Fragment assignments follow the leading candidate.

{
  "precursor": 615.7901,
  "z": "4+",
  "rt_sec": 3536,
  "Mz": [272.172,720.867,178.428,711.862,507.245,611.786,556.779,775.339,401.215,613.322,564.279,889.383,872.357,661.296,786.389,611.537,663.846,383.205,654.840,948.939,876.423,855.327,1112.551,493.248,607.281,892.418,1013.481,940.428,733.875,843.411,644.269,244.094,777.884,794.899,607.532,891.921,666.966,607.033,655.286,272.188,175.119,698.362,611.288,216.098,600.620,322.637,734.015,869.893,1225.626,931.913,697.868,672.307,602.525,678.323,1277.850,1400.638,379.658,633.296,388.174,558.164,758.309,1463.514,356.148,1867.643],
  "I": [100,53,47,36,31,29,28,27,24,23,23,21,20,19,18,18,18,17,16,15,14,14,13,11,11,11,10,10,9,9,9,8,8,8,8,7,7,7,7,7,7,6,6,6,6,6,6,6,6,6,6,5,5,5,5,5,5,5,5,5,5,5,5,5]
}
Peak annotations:
y1: 175.119
y2: 272.172
y3: 401.215
y4: 564.279
y5: 678.323
y6: 775.339
y6++: 388.174
y7: 889.383
b2: 244.094
b7: 876.423
b8: 1013.481
b8++: 507.245
b9: 1112.551
b9++: 556.779
b10: 1225.626
b10++: 613.322
b11++: 663.846
b12++: 720.867
b13++: 786.389
b14++: 843.411
b15++: 891.921
b16++: 948.939
y3-H2O: 383.205
y5-NH3: 661.296
y6-NH3: 758.309
y6-NH3++: 379.658
y7-NH3: 872.357
b11-H2O++: 654.840
b12-H2O++: 711.862
b16-NH3++: 940.428
a2: 216.098
precursor-H2O++++: 611.288
precursor-NH3++++: 611.537
precursor-NH3++++ iso1: 611.786
b15++ iso1: 892.418
Best match: DQTIRFDHVITNMNN(-nh3)NYEPR
ID confidence: possible
Other candidates: DQTIRFDHVITNMNNN(-nh3)YEPR [unlikely]
The doubt is over which residue is modified.

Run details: The sample is from Homo sapiens. Conditions of this sample: material: synovial fluid, immunoprecipitated; clinical group: rheumatoid arthritis. The protease used was trypsin. Acquired on Orbitrap Fusion Lumos with HCD.